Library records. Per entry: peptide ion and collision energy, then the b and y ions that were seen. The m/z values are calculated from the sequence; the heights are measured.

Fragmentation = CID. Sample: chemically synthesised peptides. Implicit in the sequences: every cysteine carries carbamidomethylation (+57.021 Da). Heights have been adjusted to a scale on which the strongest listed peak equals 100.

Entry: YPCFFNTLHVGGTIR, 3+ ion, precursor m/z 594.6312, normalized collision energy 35
pk 261.1234 12 "b(2)"
pk 370.2141 44 "y(7)^2"
pk 421.1540 15 "b(3)"
pk 426.7561 3 "y(8)^2"
pk 446.2722 9 "y(4)"
pk 477.2800 9 "y(9)^2"
pk 503.2936 100 "y(5)"
pk 534.3015 29 "y(10)^2"
pk 568.2224 15 "b(4)"
pk 602.3621 56 "y(6)"
pk 607.8356 53 "y(11)^2"
pk 640.3000 26 "b(10)^2"
pk 668.8108 9 "b(11)^2"
pk 681.3699 62 "y(12)^2"
pk 715.2908 6 "b(5)"
pk 739.4210 38 "y(7)"
pk 761.3852 91 "y(13)^2"
pk 809.9116 44 "y(14)^2"
pk 829.3338 3 "b(6)"
pk 852.5050 6 "y(8)"
pk 930.3815 9 "b(7)"
pk 1043.4656 18 "b(8)"

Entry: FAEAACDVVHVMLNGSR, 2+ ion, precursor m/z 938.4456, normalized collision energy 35
pk 319.1725 6 "y(3)"
pk 348.1554 3 "b(3)"
pk 419.1925 6 "b(4)"
pk 433.2154 10 "y(4)"
pk 457.2373 3 "y(8)^2"
pk 490.2296 4 "b(5)"
pk 506.7715 2 "y(9)^2"
pk 546.2994 18 "y(5)"
pk 556.3057 1 "y(10)^2"
pk 600.2793 2 "b(11)^2"
pk 613.8192 3 "y(11)^2"
pk 650.2603 2 "b(6)"
pk 665.7996 5 "b(12)^2"
pk 677.3399 98 "y(6)"
pk 693.8345 6 "y(12)^2"
pk 722.3416 2 "b(13)^2"
pk 729.3530 20 "y(13)^2"
pk 765.2872 46 "b(7)"
pk 776.4083 42 "y(7)"
pk 779.3630 3 "b(14)^2"
pk 807.8738 1 "b(15)^2"
pk 829.3929 34 "y(15)^2"
pk 851.3898 2 "b(16)^2"
pk 864.3557 20 "b(8)"
pk 913.4672 100 "y(8)"
pk 963.4241 10 "b(9)"
pk 1012.5356 60 "y(9)"
pk 1100.4829 40 "b(10)"
pk 1111.6041 25 "y(10)"
pk 1199.5514 66 "b(11)"
pk 1226.6310 21 "y(11)"
pk 1330.5918 18 "b(12)"
pk 1386.6616 26 "y(12)"
pk 1443.6759 16 "b(13)"
pk 1457.6987 11 "y(13)"
pk 1528.7358 3 "y(14)"
pk 1557.7189 5 "b(14)"
pk 1614.7404 2 "b(15)"
pk 1701.7723 8 "b(16)"

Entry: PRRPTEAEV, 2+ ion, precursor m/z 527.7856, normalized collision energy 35
pk 247.1288 1 "y(2)"
pk 254.1611 7 "b(2)"
pk 304.6850 2 "b(5)^2"
pk 369.2063 48 "b(6)^2"
pk 404.7249 16 "b(7)^2"
pk 410.2623 15 "b(3)"
pk 447.2086 7 "y(4)"
pk 469.2462 100 "b(8)^2"
pk 479.2592 5 "y(8)^2"
pk 507.3150 9 "b(4)"
pk 645.3090 12 "y(6)"
pk 801.4101 8 "y(7)"

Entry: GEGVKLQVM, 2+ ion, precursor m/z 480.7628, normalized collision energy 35
pk 150.0583 22 "y(1)"
pk 187.0713 12 "b(2)"
pk 244.0928 4 "b(3)"
pk 249.1267 25 "y(2)"
pk 343.1612 21 "b(4)"
pk 356.7030 3 "b(7)^2"
pk 377.1853 2 "y(3)"
pk 387.7307 4 "y(7)^2"
pk 406.2372 34 "b(8)^2"
pk 452.2520 3 "y(8)^2"
pk 471.2562 38 "b(5)"
pk 490.2694 3 "y(4)"
pk 584.3402 4 "b(6)"
pk 618.3643 32 "y(5)"
pk 712.3988 47 "b(7)"
pk 717.4327 3 "y(6)"
pk 774.4542 36 "y(7)"
pk 811.4672 100 "b(8)"

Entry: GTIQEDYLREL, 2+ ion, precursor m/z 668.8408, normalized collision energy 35
pk 261.1445 4 "y(2)"
pk 272.1605 6 "b(3)"
pk 400.2191 8 "b(4)"
pk 417.2456 38 "y(3)"
pk 469.2349 1 "y(7)^2"
pk 529.2617 10 "b(5)"
pk 530.3297 26 "y(4)"
pk 533.2642 18 "y(8)^2"
pk 538.7722 20 "b(9)^2"
pk 589.8062 20 "y(9)^2"
pk 603.2935 100 "b(10)^2"
pk 640.3301 3 "y(10)^2"
pk 644.2886 9 "b(6)"
pk 693.3930 18 "y(5)"
pk 807.3519 9 "b(7)"
pk 808.4199 31 "y(6)"
pk 920.4360 15 "b(8)"
pk 937.4625 42 "y(7)"
pk 1065.5211 27 "y(8)"
pk 1076.5371 26 "b(9)"
pk 1205.5797 3 "b(10)"

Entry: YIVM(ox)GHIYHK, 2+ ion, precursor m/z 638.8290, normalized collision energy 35
pk 277.1547 27 "b(2)"
pk 284.1717 9 "y(2)"
pk 349.1927 1 "y(5)^2"
pk 376.2231 12 "b(3)"
pk 377.7034 2 "y(6)^2"
pk 447.2350 28 "y(3)"
pk 451.2211 11 "y(7)^2"
pk 500.7553 100 "y(8)^2"
pk 523.2585 11 "b(4)"
pk 557.2973 17 "y(9)^2"
pk 560.3191 19 "y(4)"
pk 565.7762 41 "b(9)^2"
pk 580.2800 6 "b(5)"
pk 697.3780 11 "y(5)"
pk 717.3389 20 "b(6)"
pk 754.3995 47 "y(6)"
pk 830.4229 38 "b(7)"
pk 901.4349 44 "y(7)"
pk 993.4863 34 "b(8)"
pk 1000.5033 51 "y(8)"
pk 1130.5452 31 "b(9)"

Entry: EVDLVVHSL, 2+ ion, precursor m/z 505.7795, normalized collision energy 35
pk 219.1339 3 "y(2)"
pk 229.1183 5 "b(2)"
pk 344.1452 2 "b(3)"
pk 356.1928 22 "y(3)"
pk 391.7240 4 "y(7)^2"
pk 440.2322 48 "b(8)^2"
pk 455.2613 77 "y(4)"
pk 457.2293 6 "b(4)"
pk 554.3297 100 "y(5)"
pk 556.2977 9 "b(5)"
pk 655.3661 4 "b(6)"
pk 667.4138 5 "y(6)"
pk 782.4407 19 "y(7)"
pk 792.4250 2 "b(7)"
pk 879.4570 2 "b(8)"

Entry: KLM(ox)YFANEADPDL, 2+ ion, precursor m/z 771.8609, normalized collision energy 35
pk 247.1288 1 "y(2)"
pk 344.1816 46 "y(3)"
pk 389.2217 3 "b(3)"
pk 442.7204 2 "b(7)^2"
pk 459.2086 13 "y(4)"
pk 507.2417 2 "b(8)^2"
pk 530.2457 3 "y(5)"
pk 552.2850 6 "b(4)"
pk 600.2737 4 "b(10)^2"
pk 648.8001 4 "b(11)^2"
pk 659.2883 7 "y(6)"
pk 699.3535 13 "b(5)"
pk 706.3135 29 "b(12)^2"
pk 844.3683 8 "y(8)"
pk 884.4335 5 "b(7)"
pk 991.4367 5 "y(9)"
pk 1013.4761 8 "b(8)"
pk 1084.5132 21 "b(9)"
pk 1154.5000 4 "y(10)"
pk 1199.5402 100 "b(10)"

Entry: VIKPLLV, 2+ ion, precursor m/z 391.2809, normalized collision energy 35
pk 118.0863 7 "y(1)"
pk 213.1598 30 "b(2)"
pk 231.1703 4 "y(2)"
pk 332.7415 27 "b(6)^2"
pk 341.2547 2 "b(3)"
pk 341.7467 7 "y(6)^2"
pk 441.3072 10 "y(4)"
pk 551.3915 7 "b(5)"
pk 569.4021 100 "y(5)"
pk 664.4756 50 "b(6)"
pk 682.4861 8 "y(6)"

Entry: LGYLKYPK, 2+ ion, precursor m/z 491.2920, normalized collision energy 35
pk 147.1128 2 "y(1)"
pk 171.1128 4 "b(2)"
pk 244.1656 17 "y(2)"
pk 324.7076 2 "y(5)^2"
pk 334.1761 31 "b(3)"
pk 369.7129 2 "b(6)^2"
pk 406.2393 82 "y(6)^2"
pk 407.2289 39 "y(3)"
pk 418.2393 5 "b(7)^2"
pk 434.7500 100 "y(7)^2"
pk 447.2602 29 "b(4)"
pk 535.3239 33 "y(4)"
pk 575.3552 6 "b(5)"
pk 648.4079 46 "y(5)"
pk 738.4185 28 "b(6)"
pk 811.4713 22 "y(6)"
pk 835.4713 12 "b(7)"
pk 868.4927 21 "y(7)"

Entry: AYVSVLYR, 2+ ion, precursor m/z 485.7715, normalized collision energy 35
pk 175.1190 4 "y(1)"
pk 235.1077 59 "b(2)"
pk 334.1761 37 "b(3)"
pk 338.1823 35 "y(2)"
pk 368.7213 12 "y(6)^2"
pk 421.2082 11 "b(4)"
pk 450.2529 6 "y(7)^2"
pk 451.2664 52 "y(3)"
pk 520.2766 19 "b(5)"
pk 550.3348 20 "y(4)"
pk 633.3607 20 "b(6)"
pk 637.3668 100 "y(5)"
pk 736.4352 95 "y(6)"
pk 796.4240 4 "b(7)"